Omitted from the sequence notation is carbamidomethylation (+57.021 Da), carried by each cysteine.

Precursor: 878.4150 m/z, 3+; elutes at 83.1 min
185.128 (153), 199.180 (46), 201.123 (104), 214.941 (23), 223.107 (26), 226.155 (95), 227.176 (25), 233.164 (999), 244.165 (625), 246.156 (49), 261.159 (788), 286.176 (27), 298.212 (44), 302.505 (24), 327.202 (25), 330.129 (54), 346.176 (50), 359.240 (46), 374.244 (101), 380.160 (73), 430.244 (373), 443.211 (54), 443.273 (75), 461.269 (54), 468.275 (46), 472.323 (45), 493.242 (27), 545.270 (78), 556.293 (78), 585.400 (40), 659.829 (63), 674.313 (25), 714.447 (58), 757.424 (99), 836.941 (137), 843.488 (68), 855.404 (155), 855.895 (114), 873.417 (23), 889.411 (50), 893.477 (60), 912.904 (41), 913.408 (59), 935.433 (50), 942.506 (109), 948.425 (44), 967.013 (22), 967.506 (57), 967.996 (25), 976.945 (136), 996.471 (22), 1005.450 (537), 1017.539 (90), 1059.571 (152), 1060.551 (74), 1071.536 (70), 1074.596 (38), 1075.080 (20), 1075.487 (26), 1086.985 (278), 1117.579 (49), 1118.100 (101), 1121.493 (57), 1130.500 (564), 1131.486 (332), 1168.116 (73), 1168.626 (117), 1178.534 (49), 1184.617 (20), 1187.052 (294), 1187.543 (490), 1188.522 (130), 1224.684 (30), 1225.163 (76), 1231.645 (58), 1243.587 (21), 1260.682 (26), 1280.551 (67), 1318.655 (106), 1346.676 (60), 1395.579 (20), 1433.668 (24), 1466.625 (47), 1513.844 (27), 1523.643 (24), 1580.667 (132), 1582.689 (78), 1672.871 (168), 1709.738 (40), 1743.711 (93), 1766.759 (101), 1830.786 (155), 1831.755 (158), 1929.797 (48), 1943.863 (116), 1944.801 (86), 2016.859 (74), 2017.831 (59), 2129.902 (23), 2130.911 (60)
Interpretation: FLLSYGGADFEDNRINFEDWPK
Posterior probability: 99%
Molecular formula: C122H169N29O37
Precursor error: -0.1 ppm
Intensity explained: 56%
Backbone bonds with an ion: 16 of 21
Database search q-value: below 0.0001
From protein: glutathione transferase (100116992, K7J2N2)
Residues: 20-41
Organism: Nasonia vitripennis
Order taken from the database: F10-E11, N13-I15, N16-F17, P21-K22
Peaks accounted for: 233.164 [a2+], 261.159 [b2+], 244.165 [y2+], 1130.500 [y19++], 1005.450 [y17++], 1187.543 [y20++ isotope], 430.244 [y3+], 1187.052 [y20++], 1086.985 [y18++], 855.404 [y13++], 976.945 [y16++], 1318.655 [y10+], 201.123 [internal LS], 374.244 [b3+], 226.155 [y2-H2O+], 545.270 [y4+], 659.829 [y10++], 913.408 [y14++ isotope], 1121.493 [y19-H2O++], 461.269 [b4+], 935.433 [y7+], 1178.534 [y20-NH3++], 199.180 [internal LL-CO], 948.425 [y15++], 912.904 [y14++], 227.176 [internal LL], 674.313 [y5+], 1433.668 [y11+], 1243.587 [y21++]

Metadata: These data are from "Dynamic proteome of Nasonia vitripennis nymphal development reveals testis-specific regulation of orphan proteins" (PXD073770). Organism of origin: Nasonia vitripennis. Enzyme used for proteolysis: trypsin. Run on Q Exactive HF.